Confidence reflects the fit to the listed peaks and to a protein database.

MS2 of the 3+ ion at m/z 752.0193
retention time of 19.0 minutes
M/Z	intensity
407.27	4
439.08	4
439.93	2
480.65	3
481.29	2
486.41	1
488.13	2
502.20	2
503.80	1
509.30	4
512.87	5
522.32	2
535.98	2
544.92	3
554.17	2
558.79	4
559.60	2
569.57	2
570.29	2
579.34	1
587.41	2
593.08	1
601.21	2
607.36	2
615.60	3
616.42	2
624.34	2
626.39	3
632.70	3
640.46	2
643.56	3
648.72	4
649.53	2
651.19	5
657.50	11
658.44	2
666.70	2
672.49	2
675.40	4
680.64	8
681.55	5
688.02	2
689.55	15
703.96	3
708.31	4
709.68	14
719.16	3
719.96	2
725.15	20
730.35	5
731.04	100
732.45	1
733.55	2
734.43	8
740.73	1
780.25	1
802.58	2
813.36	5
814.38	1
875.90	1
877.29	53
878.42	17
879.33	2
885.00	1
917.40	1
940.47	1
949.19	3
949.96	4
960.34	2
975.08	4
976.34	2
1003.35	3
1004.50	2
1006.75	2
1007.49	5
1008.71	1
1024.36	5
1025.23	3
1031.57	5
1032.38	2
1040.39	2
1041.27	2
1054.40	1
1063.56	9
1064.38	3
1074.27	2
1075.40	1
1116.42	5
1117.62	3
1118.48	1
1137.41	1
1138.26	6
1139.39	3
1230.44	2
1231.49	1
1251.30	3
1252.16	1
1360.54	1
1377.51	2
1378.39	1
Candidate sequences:
* KLDEKM(+15.99)EILNMPEEM(+31.99)AER (80%)
* KLDEKM(+15.99)EILNM(+31.99)PEEMAER (5%)
Species: Trichococcus patagoniensis
Precursor neutral mass: 2253.036 Da
Fragment assignments (best match):
y17+++: 709.68
y17++: 1063.56
y9+: 1138.26
b9+: 1116.42
y8+: 1024.36
b9++: 558.79
b9+ M+1: 1117.62
y9+ M+1: 1139.39
b8+: 1003.35
y10++: 626.39
y8+ M+1: 1025.23
y10+: 1251.30
b10+: 1230.44
y9++: 569.57
b8+ M+1: 1004.50
b10+ M+1: 1231.49
y10+ M+1: 1252.16

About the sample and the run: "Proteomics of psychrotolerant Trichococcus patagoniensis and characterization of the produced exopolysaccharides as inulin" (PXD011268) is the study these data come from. The biological source of the sample is Trichococcus patagoniensis. Proteins were proteolysed with trypsin. Fragment spectra were generated by CID and measured on LTQ Orbitrap. Fragments were measured at unit resolution, so match them within 0.5 m/z.